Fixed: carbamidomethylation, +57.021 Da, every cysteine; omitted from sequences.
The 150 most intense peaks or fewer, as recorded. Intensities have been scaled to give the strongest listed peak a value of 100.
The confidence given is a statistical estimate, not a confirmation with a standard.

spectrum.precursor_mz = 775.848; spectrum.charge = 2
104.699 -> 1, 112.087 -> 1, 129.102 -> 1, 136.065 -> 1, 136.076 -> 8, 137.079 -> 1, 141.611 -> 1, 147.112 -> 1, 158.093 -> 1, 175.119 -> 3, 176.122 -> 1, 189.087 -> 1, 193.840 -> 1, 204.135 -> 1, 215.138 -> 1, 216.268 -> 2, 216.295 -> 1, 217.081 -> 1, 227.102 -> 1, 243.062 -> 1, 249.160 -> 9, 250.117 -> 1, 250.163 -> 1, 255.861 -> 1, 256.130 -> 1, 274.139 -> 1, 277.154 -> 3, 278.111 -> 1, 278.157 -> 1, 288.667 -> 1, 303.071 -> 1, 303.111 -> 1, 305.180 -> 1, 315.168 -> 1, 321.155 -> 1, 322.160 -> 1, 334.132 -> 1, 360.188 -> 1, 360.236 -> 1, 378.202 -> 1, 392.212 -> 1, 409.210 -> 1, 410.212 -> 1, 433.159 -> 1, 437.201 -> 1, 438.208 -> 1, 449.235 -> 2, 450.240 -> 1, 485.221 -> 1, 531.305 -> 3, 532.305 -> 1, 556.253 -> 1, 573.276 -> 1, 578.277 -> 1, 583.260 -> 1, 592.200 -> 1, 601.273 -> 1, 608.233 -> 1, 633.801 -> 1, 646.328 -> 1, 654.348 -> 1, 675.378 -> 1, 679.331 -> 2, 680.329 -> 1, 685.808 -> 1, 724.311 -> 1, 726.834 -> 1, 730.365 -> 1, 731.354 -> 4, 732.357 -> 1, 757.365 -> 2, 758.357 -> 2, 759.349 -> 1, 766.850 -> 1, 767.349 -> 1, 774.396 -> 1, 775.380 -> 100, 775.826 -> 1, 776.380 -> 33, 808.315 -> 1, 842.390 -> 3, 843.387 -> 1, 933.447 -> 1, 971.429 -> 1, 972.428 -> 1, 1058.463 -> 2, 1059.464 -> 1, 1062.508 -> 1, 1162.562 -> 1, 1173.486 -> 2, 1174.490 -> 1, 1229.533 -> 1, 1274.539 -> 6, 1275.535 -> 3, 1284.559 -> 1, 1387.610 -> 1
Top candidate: YLTDSEYTEGSTGK [99%]
Molecular formula: C66H99N15O28
Calculated mass: 1549.6784 Da
Intensity explained: 24%
Bond coverage: 13 of 13
Protein match: Transient receptor potential cation channel subfamily V member 2 (TRPV2, Q9Y5S1)
Position in protein: 104-117
Species: Homo sapiens
Order not shown by the fragments: none
What each peak is:
147.112,y(1)
204.135,y(2)
305.180,y(3)
392.212,y(4)
449.235,y(5)
578.277,y(6)
679.331,y(7)
842.390,y(8)
971.429,y(9)
1058.463,y(10)
1173.486,y(11)
1274.539,y(12)
1387.610,y(13)
277.154,b(2)
378.202,b(3)
129.102,y(1)-H2O
685.808,y(13)-NH3^2
360.188,b(3)-H2O
249.160,a(2)
189.087,ST internal
215.138,LT internal
217.081,TD internal
433.159,TDSE internal
136.076,Imm-Y
137.079,Imm-Y+i
250.163,a(2)+i
278.157,b(2)+i
450.240,y(5)+i
680.329,y(7)+i
843.387,y(8)+i
972.428,y(9)+i
1059.464,y(10)+i
1174.490,y(11)+i
1275.535,y(12)+i

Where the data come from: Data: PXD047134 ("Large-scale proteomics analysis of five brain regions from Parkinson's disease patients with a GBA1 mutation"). This sample is of Homo sapiens origin. The sample: material: brain tissue; clinical group: idiopathic Parkinson's disease. The proteins underwent trypsin digestion. Setup: Q Exactive HF, HCD.